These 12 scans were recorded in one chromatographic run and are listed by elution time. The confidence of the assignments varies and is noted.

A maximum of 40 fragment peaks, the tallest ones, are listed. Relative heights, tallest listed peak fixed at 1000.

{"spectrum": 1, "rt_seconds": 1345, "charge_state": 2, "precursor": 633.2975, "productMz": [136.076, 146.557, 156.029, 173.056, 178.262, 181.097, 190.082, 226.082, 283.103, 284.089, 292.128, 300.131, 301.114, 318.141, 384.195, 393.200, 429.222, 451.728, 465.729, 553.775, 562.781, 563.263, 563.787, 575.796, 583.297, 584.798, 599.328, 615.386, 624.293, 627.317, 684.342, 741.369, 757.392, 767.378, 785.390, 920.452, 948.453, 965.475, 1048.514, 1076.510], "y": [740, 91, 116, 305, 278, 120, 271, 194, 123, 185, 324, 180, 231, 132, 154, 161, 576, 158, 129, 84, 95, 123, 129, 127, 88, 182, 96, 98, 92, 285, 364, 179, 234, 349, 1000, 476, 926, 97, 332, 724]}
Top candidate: RTGNPTGTYQNG
Confidence: secure
Annotated peaks:
Imm-Y: 136.08
y2-NH3: 173.06
y2: 190.08
internal YQ: 292.13
y3-H2O: 300.13
y3-NH3: 301.11
y3: 318.14
b8-H2O²⁺: 384.20
b8²⁺: 393.20
b4: 429.22
b9-H2O²⁺: 465.73
a6: 599.33
prec-H2O²⁺: 624.29
b6: 627.32
b7: 684.34
a8: 757.39
b8-H2O: 767.38
b8: 785.39
a9: 920.45
b9: 948.45
a10: 1048.51
b10: 1076.51

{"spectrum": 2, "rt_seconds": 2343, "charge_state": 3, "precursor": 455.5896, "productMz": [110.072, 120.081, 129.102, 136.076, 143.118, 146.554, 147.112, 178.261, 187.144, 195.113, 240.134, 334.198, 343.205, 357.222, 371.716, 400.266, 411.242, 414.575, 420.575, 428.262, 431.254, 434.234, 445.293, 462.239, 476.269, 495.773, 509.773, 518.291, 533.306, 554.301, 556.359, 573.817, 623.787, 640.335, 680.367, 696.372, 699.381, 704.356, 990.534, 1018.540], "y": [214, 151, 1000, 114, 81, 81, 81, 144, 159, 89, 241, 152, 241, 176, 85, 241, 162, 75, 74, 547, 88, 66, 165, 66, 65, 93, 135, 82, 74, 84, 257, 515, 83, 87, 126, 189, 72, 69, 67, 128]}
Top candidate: RSIAKEGFEKIS
Confidence: secure
Annotated peaks:
Imm-F: 120.08
b6-H2O²⁺: 334.20
b6²⁺: 343.21
b3: 357.22
b7²⁺: 371.72
a4: 400.27
b4-NH3: 411.24
b4: 428.26
internal KEGF: 462.24
y4: 476.27
y9-H2O²⁺: 495.77
b9²⁺: 509.77
b5: 556.36
b10²⁺: 573.82
y6: 680.37
y9-H2O: 990.53
b9: 1018.54

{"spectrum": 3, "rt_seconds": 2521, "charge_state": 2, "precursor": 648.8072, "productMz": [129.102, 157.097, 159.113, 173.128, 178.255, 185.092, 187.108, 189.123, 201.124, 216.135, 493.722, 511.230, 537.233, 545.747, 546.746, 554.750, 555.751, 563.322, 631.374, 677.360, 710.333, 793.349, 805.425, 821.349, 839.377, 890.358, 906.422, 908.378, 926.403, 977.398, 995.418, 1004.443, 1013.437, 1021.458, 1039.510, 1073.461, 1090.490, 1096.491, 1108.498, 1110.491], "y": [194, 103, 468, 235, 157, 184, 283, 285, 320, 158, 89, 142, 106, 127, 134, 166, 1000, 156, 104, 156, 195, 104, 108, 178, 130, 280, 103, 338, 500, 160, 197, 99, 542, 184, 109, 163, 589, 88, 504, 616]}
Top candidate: LSSKFNNDDSVA
Confidence: secure
Annotated peaks:
a2: 173.13
y2: 189.12
b2: 201.12
b9²⁺: 511.23
b10-H2O²⁺: 545.75
b10²⁺: 554.75
b5: 563.32
b6: 677.36
b8: 906.42
b9-NH3: 1004.44
b9: 1021.46
b10-H2O: 1090.49
y10: 1096.49
b10: 1108.50

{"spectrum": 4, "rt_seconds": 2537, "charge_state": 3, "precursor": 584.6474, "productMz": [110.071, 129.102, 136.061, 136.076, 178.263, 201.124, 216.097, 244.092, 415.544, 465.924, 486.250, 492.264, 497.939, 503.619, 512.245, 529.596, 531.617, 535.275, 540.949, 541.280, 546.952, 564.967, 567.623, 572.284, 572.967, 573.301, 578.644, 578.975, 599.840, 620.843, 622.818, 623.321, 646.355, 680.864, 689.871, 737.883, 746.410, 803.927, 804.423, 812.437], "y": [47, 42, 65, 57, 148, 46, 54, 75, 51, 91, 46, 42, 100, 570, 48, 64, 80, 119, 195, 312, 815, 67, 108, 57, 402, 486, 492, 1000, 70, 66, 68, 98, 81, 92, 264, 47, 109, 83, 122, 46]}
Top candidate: QDLSGRISRARHNEL
Confidence: probable
Annotated peaks:
Imm-H: 110.07
a2: 216.10
b2: 244.09
y12³⁺: 465.92
y13³⁺: 503.62
y4: 512.25
prec-H2O³⁺: 578.64
prec-NH3³⁺: 578.98
b11²⁺: 620.84
y11-NH3²⁺: 646.36
b12-NH3²⁺: 680.86
y12-NH3²⁺: 689.87
b13-NH3²⁺: 737.88
y14-NH3²⁺: 803.93
y14-NH3²⁺ isotope: 804.42
y14²⁺: 812.44

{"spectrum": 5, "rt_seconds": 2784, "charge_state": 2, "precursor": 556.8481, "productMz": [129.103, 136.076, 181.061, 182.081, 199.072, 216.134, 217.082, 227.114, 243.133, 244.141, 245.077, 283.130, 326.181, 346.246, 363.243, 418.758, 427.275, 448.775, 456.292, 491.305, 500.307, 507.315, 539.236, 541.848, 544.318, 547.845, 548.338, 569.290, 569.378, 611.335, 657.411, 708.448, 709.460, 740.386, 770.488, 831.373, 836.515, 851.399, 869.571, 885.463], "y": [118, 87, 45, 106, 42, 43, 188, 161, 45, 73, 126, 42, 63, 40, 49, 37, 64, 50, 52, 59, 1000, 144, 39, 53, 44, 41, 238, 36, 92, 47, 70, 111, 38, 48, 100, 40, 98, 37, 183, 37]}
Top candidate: SRVLLRQQL
Confidence: secure
Annotated peaks:
b2-NH3: 227.11
y2-NH3: 243.13
b2: 244.14
b3-NH3: 326.18
b6²⁺: 363.24
b7-NH3²⁺: 418.76
b7²⁺: 427.28
b4: 456.29
b8²⁺: 491.31
y4: 544.32
prec-H2O²⁺: 547.85
prec-NH3²⁺: 548.34
b5: 569.38
y5: 657.41
b6-NH3: 708.45
y6: 770.49
b7-NH3: 836.52
y7: 869.57

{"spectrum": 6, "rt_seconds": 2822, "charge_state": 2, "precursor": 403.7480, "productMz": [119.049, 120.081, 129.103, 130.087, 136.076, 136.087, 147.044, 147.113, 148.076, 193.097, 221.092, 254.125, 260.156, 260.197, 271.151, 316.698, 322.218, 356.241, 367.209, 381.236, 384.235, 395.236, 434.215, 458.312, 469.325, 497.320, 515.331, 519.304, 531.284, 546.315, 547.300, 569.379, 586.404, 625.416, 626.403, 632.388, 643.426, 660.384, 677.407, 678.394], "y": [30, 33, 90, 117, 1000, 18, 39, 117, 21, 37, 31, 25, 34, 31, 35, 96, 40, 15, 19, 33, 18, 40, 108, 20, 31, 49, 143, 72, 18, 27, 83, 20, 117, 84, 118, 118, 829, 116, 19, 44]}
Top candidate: YRGGLLK
Confidence: uncertain
Annotated peaks:
y1-H2O: 129.10
y1-NH3: 130.09
Imm-Y: 136.08
y1: 147.11
y2: 260.20
internal RGG: 271.15
y6²⁺: 322.22
internal RGGL: 384.24
prec-NH3²⁺: 395.24
b4: 434.22
a5: 519.30
b5: 547.30
y6-NH3: 626.40
a6: 632.39
y6: 643.43
b6: 660.38

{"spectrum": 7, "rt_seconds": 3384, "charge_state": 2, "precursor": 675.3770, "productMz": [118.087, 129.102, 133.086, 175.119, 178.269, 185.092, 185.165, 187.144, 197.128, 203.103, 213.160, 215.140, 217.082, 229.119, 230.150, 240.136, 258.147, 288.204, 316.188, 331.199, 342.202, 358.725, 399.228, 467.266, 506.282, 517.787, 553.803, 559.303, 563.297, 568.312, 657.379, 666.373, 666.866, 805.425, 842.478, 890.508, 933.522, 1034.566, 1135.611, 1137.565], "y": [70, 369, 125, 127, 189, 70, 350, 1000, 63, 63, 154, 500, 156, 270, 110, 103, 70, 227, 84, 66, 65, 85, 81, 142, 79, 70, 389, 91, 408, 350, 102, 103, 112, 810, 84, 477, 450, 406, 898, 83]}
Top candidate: TITTKELGTVMR
Confidence: secure
Annotated peaks:
y1: 175.12
internal TT-H2O: 185.09
a2: 187.14
b2-H2O: 197.13
internal TT: 203.10
b2: 215.14
internal TK: 230.15
internal KE-H2O: 240.14
internal KE: 258.15
b3: 316.19
internal TTK: 331.20
b4-H2O: 399.23
y8²⁺: 467.27
y4: 506.28
y9²⁺: 517.79
y10-H2O²⁺: 559.30
y5: 563.30
y10²⁺: 568.31
prec-H2O²⁺: 666.37
prec-NH3²⁺: 666.87
y7: 805.43
y8: 933.52
y9: 1034.57
y10: 1135.61

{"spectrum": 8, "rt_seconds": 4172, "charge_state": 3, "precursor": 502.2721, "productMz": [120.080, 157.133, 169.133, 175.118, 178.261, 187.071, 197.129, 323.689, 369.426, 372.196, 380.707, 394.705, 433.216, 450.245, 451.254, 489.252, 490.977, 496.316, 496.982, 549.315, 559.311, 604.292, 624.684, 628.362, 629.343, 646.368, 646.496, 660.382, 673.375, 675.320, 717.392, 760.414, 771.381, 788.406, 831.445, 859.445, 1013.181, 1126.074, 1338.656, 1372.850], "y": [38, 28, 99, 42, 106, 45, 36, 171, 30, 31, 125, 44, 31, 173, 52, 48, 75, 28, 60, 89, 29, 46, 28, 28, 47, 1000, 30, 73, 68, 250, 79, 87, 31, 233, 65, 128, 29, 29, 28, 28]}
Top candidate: ADFRGQLAPVFQR
Confidence: secure
Annotated peaks:
Imm-F: 120.08
internal PV-CO: 169.13
y1: 175.12
b2: 187.07
internal PV: 197.13
y5²⁺: 323.69
b7²⁺: 394.71
y3-NH3: 433.22
y3: 450.25
y4: 549.32
y5-NH3: 629.34
y5: 646.37
b6: 675.32
y6: 717.39
a7: 760.41
b7-NH3: 771.38
b7: 788.41
a8: 831.45
b8: 859.45

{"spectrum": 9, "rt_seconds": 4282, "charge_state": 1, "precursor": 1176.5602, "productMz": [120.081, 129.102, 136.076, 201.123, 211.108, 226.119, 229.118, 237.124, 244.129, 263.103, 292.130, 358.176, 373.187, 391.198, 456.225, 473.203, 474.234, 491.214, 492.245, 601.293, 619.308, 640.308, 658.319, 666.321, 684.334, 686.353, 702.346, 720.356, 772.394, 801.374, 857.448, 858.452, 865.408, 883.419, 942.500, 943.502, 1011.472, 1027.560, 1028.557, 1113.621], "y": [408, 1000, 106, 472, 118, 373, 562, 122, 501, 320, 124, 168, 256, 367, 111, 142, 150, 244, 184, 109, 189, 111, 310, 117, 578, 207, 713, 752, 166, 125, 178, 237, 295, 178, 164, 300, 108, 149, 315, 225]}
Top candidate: EVFDKTYQF
Confidence: secure
Annotated peaks:
Imm-F: 120.08
Imm-Y: 136.08
a2: 201.12
b2: 229.12
internal DK: 244.13
internal FD: 263.10
internal YQ: 292.13
internal FDK: 391.20
b4-H2O: 473.20
b4: 491.21
internal FDKT: 492.25
b5-H2O: 601.29
b5: 619.31
y5: 686.35
b6-H2O: 702.35
b6: 720.36
y6: 801.37
b7-H2O: 865.41
b7: 883.42
b8: 1011.47

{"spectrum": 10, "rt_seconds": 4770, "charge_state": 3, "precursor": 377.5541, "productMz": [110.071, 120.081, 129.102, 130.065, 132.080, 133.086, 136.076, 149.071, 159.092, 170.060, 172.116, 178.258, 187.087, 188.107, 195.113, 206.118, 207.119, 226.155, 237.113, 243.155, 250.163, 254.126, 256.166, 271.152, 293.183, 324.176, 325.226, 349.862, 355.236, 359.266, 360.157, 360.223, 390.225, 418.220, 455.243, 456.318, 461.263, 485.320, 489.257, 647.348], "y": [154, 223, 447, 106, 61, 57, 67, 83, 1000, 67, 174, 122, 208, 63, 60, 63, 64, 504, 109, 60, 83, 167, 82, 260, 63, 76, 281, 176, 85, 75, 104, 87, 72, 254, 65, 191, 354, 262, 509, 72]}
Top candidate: NRFAWPKVL
Confidence: secure
Annotated peaks:
Imm-F: 120.08
Imm-W: 159.09
internal PK: 226.16
a2: 243.16
b2-NH3: 254.13
b2: 271.15
internal PKV: 325.23
y3: 359.27
a3: 390.23
b3: 418.22
y4: 456.32
a4: 461.26
b4: 489.26

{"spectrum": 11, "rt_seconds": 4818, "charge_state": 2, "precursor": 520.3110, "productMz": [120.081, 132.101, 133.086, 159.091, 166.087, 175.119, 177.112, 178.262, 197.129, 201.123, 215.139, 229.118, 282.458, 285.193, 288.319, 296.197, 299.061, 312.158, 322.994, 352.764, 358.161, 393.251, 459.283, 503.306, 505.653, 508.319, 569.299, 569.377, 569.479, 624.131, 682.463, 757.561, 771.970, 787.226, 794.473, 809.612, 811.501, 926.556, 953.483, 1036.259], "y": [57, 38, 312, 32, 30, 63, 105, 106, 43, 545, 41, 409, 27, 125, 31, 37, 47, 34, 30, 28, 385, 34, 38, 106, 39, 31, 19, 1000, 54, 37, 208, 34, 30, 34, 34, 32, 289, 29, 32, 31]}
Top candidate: DLEIPVVVR
Confidence: probable
Annotated peaks:
y1: 175.12
internal PV: 197.13
a2: 201.12
b2: 229.12
y5²⁺: 285.19
internal PVV: 296.20
b3: 358.16
y5: 569.38
y6: 682.46
y7-NH3: 794.47
y7: 811.50

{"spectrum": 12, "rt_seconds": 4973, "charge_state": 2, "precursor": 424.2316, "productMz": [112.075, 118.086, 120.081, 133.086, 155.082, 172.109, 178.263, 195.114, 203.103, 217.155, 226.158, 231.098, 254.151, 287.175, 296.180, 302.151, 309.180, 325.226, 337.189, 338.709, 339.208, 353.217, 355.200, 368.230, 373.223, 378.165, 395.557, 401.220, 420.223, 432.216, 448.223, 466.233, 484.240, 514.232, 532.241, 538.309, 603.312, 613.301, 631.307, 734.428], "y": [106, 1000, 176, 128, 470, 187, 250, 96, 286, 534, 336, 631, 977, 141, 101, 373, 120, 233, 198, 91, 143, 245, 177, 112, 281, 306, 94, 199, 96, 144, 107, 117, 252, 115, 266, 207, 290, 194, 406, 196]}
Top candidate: TEFPGVVV
Confidence: secure
Annotated peaks:
y1: 118.09
Imm-F: 120.08
a2: 203.10
y2: 217.16
b2: 231.10
internal PGV: 254.15
internal FPG: 302.15
internal PGVV: 353.22
b3: 378.17
internal FPGV: 401.22
b5-H2O: 514.23
b5: 532.24
a6: 603.31
b6-H2O: 613.30
b6: 631.31

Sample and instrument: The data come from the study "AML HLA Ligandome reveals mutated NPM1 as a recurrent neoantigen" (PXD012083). Biological source: Homo sapiens. Recorded for this sample: clinical group: acute myeloid leukemia; extract: HLA-bound peptides (immunoprecipitation). The spectra come from peptides that were not subjected to protease digestion. Fragmentation mode: HCD.